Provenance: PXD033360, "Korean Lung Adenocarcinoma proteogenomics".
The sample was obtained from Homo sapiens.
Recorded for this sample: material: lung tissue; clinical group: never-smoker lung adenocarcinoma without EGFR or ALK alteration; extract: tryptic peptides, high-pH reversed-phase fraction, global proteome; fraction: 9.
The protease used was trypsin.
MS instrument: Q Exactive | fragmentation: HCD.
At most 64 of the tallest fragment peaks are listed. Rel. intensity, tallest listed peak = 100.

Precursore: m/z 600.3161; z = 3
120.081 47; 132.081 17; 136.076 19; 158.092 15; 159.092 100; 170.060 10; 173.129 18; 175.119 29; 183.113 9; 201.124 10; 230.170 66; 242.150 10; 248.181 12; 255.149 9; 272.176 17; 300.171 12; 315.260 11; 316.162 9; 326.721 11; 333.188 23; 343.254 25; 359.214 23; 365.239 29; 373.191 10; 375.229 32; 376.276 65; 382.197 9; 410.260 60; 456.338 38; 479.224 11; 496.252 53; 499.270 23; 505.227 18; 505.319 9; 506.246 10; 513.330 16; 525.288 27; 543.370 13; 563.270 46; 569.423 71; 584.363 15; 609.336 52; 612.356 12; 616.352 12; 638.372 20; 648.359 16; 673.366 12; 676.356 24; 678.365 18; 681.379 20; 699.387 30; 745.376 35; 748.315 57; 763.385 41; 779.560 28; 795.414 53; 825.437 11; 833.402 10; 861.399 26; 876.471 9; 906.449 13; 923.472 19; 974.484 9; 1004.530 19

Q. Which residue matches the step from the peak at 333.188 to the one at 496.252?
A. Spacing 163.064 -> tyrosine (Y), residue mass 163.063.

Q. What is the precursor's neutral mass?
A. Neutral mass = 3 × (m/z − 1.00728) = 1797.926 Da.

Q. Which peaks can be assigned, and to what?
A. 175.119 y1 +R, 333.188 y3 +SA, 496.252 y4 +Y, 609.336 y5 +L, 795.414 y6 +W, 923.472 y7 +Q, 359.214 b1 +[TMT6plex]-E, 506.246 b2 +M[Oxidation], 563.270 b3 +G, 676.356 b4 +L, 763.385 b5 +S, 876.471 b6 +L, 1004.530 b7 +Q, 158.092 y1-NH3, 316.162 y3-NH3, 479.224 y4-NH3, 906.449 y7-NH3, 499.270 b3-CH4SO, 612.356 b4-CH4SO, 699.387 b5-CH4SO, 745.376 b5-H2O, 648.359 a4, 136.076 imm Y, 159.092 imm W, 230.170 tag ion

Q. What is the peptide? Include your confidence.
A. [TMT6plex]-EM[Oxidation]GLSLQWLYSAR [high, 99%]

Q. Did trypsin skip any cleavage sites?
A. None present.